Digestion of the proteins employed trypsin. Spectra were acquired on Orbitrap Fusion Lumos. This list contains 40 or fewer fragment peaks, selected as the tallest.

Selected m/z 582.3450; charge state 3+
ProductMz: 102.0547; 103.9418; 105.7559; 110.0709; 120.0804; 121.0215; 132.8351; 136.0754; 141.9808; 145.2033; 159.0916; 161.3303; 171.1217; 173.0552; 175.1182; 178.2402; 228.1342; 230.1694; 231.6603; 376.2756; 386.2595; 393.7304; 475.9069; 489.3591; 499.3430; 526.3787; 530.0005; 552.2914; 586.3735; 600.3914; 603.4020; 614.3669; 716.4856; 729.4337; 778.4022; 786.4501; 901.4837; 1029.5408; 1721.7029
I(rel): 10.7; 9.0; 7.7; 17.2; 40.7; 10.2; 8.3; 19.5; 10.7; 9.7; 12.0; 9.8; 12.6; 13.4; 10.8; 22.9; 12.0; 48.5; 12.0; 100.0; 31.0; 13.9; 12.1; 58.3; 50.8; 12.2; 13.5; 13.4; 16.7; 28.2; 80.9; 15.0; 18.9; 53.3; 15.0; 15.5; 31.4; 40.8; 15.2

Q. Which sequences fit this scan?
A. [+229.1629]-GVITEGDQLNIK[+229.1629] (confidence 99%)

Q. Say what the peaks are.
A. E immonium (102.0547), int(GD) (173.0552), int(LN) (228.1342), tag ion (230.1694), y(1) (376.2756), b(2) (386.2595), y(2) (489.3591), b(3) (499.3430), y(3)-NH3 (586.3735), b(4) (600.3914), y(3) (603.4020), y(4) (716.4856), b(5) (729.4337), b(6) (786.4501), b(7) (901.4837), b(8) (1029.5408)

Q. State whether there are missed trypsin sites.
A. None were missed.

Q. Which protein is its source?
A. Platelet endothelial cell adhesion molecule (PECAM1, A0ABI7ZV61), residues 244 to 255.

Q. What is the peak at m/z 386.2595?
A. m/z 386.2595: b(2), the first 2 residues (GV), charge 1+.

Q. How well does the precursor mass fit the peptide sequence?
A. From the calculated m/z, 582.3452, an error of -0.3 ppm follows.